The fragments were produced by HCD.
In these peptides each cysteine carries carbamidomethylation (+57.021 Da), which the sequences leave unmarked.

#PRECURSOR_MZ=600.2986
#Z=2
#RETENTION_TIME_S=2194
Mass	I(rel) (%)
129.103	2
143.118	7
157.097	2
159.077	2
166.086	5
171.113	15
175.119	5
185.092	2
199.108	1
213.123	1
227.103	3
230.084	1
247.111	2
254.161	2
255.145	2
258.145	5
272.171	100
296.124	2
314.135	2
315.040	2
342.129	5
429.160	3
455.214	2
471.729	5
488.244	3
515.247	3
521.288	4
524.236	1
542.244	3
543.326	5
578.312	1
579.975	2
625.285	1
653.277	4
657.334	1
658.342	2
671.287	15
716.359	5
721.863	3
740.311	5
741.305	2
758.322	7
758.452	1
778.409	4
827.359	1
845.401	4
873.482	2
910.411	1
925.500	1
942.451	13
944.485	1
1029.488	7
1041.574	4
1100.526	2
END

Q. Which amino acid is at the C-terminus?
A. R (arginine).

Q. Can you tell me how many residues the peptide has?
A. A total of 11 residues.

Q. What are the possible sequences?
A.
1) VASPEDLTDPR - 99%

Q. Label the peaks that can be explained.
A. {"272.171": "y2", "171.113": "b2", "671.287": "int. PEDLTD", "942.451": "y8", "1029.488": "y9", "143.118": "a2", "716.359": "y6", "175.119": "y1", "471.729": "y8++", "342.129": "int. PED", "258.145": "b3", "845.401": "y7", "227.103": "int. PE", "429.160": "int. SPED", "488.244": "y4", "515.247": "y9++", "159.077": "int. AS", "255.145": "y2-NH3", "1100.526": "y10", "296.124": "int. SPE-H2O", "455.214": "int. PEDL", "314.135": "int. SPE", "157.097": "int. SP-CO", "185.092": "int. SP", "254.161": "y2-H2O", "199.108": "int. PE-CO", "910.411": "b9-H2O"}